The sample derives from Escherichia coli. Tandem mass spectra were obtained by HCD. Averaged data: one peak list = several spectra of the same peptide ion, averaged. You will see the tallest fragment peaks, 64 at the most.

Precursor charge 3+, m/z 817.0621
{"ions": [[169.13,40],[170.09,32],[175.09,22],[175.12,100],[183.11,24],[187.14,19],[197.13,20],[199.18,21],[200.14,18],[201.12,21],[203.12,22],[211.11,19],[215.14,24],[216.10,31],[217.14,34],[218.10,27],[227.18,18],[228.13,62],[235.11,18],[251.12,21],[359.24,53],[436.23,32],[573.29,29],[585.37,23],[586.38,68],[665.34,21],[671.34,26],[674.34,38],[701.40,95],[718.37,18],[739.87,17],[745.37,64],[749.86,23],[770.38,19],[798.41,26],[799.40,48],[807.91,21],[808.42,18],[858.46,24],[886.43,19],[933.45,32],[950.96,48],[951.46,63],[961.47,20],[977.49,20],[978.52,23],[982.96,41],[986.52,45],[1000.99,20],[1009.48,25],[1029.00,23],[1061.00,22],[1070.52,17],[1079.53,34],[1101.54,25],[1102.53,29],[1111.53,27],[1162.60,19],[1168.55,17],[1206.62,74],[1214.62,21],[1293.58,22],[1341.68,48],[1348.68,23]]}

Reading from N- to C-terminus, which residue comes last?
R, that is, arginine.

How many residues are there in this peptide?
Residue count: 22.

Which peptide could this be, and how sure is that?
1. INTGVGFFDHM(ox)LDQIATHGGFR (firm)

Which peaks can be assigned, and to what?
{"175.12": "y1", "200.14": "a2", "211.11": "b2-NH3", "228.13": "b2", "436.23": "y4", "573.29": "y5", "674.34": "y6", "745.37": "y7", "749.86": "y13 2+", "858.46": "y8", "933.45": "b9-H2O", "950.96": "y17-CH4SO 2+", "951.46": "b9", "982.96": "y17 2+", "986.52": "y9", "1029.00": "y19-CH4SO 2+", "1061.00": "y19 2+", "1070.52": "b10-H2O", "1079.53": "y20-CH4SO 2+", "1101.54": "y10", "1102.53": "y20-H2O 2+", "1111.53": "y20 2+", "1168.55": "y21 2+", "1214.62": "y11"}

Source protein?
Histidine biosynthesis bifunctional protein HisB (hisB, P06987), residues 194 to 215.